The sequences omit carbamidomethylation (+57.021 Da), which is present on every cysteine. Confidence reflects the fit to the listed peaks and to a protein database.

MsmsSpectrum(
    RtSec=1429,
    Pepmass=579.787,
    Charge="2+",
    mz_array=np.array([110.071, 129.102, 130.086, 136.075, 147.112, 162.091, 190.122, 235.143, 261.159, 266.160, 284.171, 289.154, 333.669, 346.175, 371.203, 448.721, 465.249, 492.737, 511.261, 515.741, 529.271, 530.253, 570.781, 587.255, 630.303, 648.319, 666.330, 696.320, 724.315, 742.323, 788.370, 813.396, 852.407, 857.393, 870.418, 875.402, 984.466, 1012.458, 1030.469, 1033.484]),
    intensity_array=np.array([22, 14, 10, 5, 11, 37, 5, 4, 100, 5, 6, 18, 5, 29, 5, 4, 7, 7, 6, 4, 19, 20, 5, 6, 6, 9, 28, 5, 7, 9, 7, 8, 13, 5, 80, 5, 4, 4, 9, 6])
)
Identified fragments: 147.112 [y1], 284.171 [y2], 371.203 [y3], 529.271 [y5], 666.330 [y6], 333.669 [y6(2+)], 813.396 [y7], 870.418 [y8], 1033.484 [y9], 289.154 [b2], 346.175 [b3], 630.303 [b5], 788.370 [b7], 875.402 [b8], 1012.458 [b9], 129.102 [y1-H2O], 130.086 [y1-NH3], 266.160 [y2-H2O], 511.261 [y5-H2O], 648.319 [y6-H2O], 852.407 [y8-H2O], 857.393 [b8-H2O], 261.159 [a2], 984.466 [a9], 570.781 [precursor-H2O(2+)], 110.071 [H immonium], 136.075 [Y immonium]
Top hit: [Delta:H(2)C(2)]-VYGFHGTSHK
ID confidence: likely
Other possibilities: nothing close
Observed mass: 1157.559 Da

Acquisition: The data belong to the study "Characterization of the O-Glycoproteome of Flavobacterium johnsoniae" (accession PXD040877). Sample: Flavobacterium johnsoniae UW101. Recorded for this sample: strain: UW101; extract: SDS-PAGE gel bands, trypsin digest. Proteins were subjected to digestion with trypsin. Data acquired on Orbitrap Fusion Lumos.